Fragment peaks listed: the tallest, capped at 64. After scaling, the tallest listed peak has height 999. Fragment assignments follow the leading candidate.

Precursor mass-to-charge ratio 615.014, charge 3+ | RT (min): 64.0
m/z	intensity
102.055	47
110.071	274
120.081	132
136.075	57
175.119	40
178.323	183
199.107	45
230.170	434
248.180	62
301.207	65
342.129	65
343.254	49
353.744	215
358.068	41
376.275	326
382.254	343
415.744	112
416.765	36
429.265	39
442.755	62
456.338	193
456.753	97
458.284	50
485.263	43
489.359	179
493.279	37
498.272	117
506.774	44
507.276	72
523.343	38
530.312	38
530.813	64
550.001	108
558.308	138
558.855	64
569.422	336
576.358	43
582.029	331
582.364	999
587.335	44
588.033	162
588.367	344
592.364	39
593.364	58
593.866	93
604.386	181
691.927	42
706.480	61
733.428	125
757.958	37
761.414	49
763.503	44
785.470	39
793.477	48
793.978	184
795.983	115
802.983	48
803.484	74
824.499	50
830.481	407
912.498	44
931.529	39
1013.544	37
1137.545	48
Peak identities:
- 376.275: y1
- 489.359: y2
- 604.386: y3
- 733.428: y4
- 830.481: y5
- 415.744: y5(2+)
- 931.529: y6
- 1137.545: y8
- 343.254: b1
- 456.338: b2
- 569.422: b3
- 706.480: b4
- 353.744: b4(2+)
- 763.503: b5
- 382.254: b5(2+)
- 912.498: b6
- 456.753: b6(2+)
- 1013.544: b7
- 507.276: b7(2+)
- 498.272: b7-H2O(2+)
- 199.107: int(TP)
- 342.129: int(PED)
- 102.055: immonium E
- 110.071: immonium H
- 230.170: cleaved tag
Putative peptide: (+229.16)-LIIHGC(+45.99)TPEDIK(+229.16)
Estimated probability: 0.99
Formula: C76[13C]8H141N17[15N]2O22S2 | Monoisotopic mass: 1842.0149 Da | Cleavages seen: 11 of 11 | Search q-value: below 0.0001 | Protein match: Titin (Ttn, A2ASS6) | Species: Mus musculus | Residues whose order the peaks leave open: none

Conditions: Sample source (organism): Mus musculus. Conditions of this sample: strain: C57BL/6J; material: quadriceps muscle; extract: TiO2 phosphopeptide enrichment (acetyl-lysine flow-through); sex: female; mixed groups: young, aged, aged + Corylin, pooled reference. The digest was prepared with trypsin. The mass spectrometer was Orbitrap Fusion Lumos.